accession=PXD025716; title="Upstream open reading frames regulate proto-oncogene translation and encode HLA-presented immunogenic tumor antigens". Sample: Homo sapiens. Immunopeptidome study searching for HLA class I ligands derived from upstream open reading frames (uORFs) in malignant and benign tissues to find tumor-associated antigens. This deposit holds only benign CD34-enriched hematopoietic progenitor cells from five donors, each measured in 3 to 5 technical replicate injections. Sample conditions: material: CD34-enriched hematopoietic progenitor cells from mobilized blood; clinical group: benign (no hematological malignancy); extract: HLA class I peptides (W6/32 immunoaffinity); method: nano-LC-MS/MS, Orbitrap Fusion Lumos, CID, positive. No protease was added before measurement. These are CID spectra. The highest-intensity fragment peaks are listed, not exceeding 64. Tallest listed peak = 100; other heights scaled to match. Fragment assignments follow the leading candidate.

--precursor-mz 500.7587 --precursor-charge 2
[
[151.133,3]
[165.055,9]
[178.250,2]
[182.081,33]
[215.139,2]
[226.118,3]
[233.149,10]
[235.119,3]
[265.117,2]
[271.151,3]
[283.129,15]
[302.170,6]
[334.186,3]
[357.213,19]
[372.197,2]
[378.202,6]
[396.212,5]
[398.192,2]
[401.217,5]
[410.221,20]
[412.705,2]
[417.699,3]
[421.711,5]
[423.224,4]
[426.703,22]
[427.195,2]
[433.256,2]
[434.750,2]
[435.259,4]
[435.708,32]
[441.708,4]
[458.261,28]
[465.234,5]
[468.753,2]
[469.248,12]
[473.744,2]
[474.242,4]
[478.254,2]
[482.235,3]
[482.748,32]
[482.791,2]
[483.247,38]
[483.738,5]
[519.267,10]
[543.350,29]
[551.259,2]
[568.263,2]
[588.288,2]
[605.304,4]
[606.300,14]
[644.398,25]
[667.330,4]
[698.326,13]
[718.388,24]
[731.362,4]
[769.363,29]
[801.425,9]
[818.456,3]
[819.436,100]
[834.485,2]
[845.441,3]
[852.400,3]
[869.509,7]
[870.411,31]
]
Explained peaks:
  182.081 y1 +Y
  283.129 y2 +T
  396.212 y3 +L
  568.263 y5 +GD
  667.330 y6 +V
  235.119 b2 +HP
  334.186 b3 +V
  433.256 b4 +V
  605.304 b6 +GD
  718.388 b7 +L
  819.436 b8 +T
  410.221 b8^2+
  265.117 y2-H2O
  378.202 y3-H2O
  845.441 y8-H2O
  801.425 b8-H2O
  401.217 b8-H2O^2+
Likeliest peptide: HPVVGDLTY (0.99)
PTMs: none | Molecular formula: C46H69N11O14 | Calculated monoisotopic mass: 999.5025 Da | Precursor mass error: +0.3 ppm | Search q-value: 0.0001 | Taxon: Homo sapiens | Stretches of unproven order: H1-P2, G5-D6
Likely also present: NRTFSYTL, charge 2, m/z 501.26; its peaks: y2 233.149, b2 271.151, b3 372.197, y4 483.247, b4 519.267, b5 606.300, y6 731.362, b6 769.363, b7 870.411